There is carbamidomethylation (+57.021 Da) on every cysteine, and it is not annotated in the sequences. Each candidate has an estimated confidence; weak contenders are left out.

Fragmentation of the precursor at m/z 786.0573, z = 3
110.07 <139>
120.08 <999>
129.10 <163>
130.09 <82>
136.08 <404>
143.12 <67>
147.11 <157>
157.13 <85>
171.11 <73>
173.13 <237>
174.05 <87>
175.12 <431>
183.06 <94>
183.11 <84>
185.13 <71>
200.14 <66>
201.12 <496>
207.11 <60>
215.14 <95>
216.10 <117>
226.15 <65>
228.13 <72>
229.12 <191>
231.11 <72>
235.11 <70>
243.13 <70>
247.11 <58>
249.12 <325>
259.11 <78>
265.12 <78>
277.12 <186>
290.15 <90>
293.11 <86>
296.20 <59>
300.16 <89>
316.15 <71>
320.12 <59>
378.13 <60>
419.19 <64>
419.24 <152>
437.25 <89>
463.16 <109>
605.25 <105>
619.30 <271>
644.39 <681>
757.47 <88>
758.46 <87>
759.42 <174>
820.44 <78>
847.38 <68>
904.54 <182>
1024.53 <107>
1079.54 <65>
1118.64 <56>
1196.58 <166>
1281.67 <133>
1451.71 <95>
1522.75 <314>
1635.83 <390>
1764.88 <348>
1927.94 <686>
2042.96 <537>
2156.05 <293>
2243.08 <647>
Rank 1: ISLDYEIATYRALLEGEEDR, probability 99%
Molecular formula: C103H162N26O37; Mass error: -4.0 ppm; Precursor neutral mass: 2355.150 Da; Residues the ladder does not order: T9-L13, L14-E15, G16-E17
Assigned peaks: 1927.94 is y16; 2243.08 is y19; 2042.96 is y17; 201.12 is b2; 175.12 is y1; 136.08 is imm. Y; 1635.83 is y14; 1764.88 is y15; 1522.75 is y13; 2156.05 is y18; 173.13 is a2; 229.12 is LD internal; 605.25 is y5; 215.14 is EI-CO internal; 1451.71 is y12; 290.15 is y2; 300.16 is LEG internal; 293.11 is YE internal; 157.13 is IA-CO internal; 183.11 is b2-H2O; 265.12 is TY internal; 185.13 is IA internal; 316.15 is SLD internal; 243.13 is EI internal; 847.38 is y7; 419.19 is y3; 296.20 is b3-H2O; 247.11 is TY-H2O internal

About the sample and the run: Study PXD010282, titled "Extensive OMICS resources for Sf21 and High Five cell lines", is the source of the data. Organisms in this study: Spodoptera frugiperda and Trichoplusia ni. Proteins were cut into peptides with trypsin. Note that fragments of known charge are reported as if singly charged.